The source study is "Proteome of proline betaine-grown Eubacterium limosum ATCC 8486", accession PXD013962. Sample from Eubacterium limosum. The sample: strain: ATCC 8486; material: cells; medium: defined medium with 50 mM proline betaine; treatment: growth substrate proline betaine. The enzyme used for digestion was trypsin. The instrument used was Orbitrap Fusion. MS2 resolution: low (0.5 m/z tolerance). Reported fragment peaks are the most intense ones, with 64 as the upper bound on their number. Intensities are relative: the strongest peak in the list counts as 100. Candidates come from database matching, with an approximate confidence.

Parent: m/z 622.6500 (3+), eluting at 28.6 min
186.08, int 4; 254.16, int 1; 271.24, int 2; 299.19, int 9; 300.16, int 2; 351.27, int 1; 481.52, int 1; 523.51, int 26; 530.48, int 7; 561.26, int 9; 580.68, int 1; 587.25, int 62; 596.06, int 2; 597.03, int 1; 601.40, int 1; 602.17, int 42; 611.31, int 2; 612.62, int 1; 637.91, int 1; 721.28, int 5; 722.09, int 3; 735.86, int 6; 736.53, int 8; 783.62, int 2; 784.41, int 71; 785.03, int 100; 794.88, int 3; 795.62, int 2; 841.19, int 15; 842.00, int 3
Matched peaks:
- y13(2+), 735.86
- y14(2+), 784.41
- y14(3+), 523.51
- y15(2+), 841.19
- y15(3+), 561.26
- b2, 186.08
- b3, 299.19
- a3, 271.24
Likeliest peptide: ANIPPVLHMGSC[+57.0215]VDISR
Match confidence: high
Formula: C79H132N24O24S2; Error: -0.3 ppm; Share of listed intensity explained: 36%; Bonds covered: 3 of 16; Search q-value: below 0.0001